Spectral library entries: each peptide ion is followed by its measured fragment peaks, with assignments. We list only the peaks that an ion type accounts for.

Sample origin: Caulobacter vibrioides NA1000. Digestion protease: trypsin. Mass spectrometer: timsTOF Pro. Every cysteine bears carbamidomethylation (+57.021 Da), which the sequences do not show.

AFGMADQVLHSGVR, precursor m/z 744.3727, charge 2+
(274.183,117) y2+
(276.130,707) b3+
(331.208,521) y3+
(401.207,131) y4-NH3+
(407.172,287) b4+
(414.200,330) int. ADQV
(418.238,1084) y4+
(439.739,109) y8-NH3++
(448.260,137) y8++
(450.216,252) a5+
(478.205,148) b5+
(496.771,113) y9-H2O++
(497.259,123) y9-NH3++
(537.279,330) y5-H2O+
(541.287,248) y10++
(555.296,2925) y5+
(593.235,357) b6+
(606.812,424) y11++
(607.315,447) y11++ M+1
(635.320,1777) y12++
(668.378,2793) y6+
(704.272,381) b7-NH3+
(708.853,1422) y13++
(721.301,154) b7+
(735.368,248) precursor-H2O++
(767.449,1063) y7+
(820.377,189) b8+
(895.509,1116) y8+
(933.446,162) b9+
(1010.535,2834) y9+
(1053.482,168) b10-NH3+
(1070.498,283) b10+
(1081.573,1434) y10+
(1269.636,760) y12+
(1487.739,9999) precursor+
P(correct): 99%

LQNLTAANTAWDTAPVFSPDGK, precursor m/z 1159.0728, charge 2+
(356.187,123) b3+
(416.210,267) y4+
(469.272,298) b4+
(503.244,2192) y5+
(623.350,243) b6-H2O+
(650.313,503) y6+
(712.399,147) b7+
(846.439,952) y8+
(917.474,278) y9+
(927.494,171) b9+
(980.512,120) b10-H2O+
(998.528,216) b10+
(1038.511,192) y20++
(1133.553,147) y11+
(2317.145,9999) precursor+
P(correct): 99%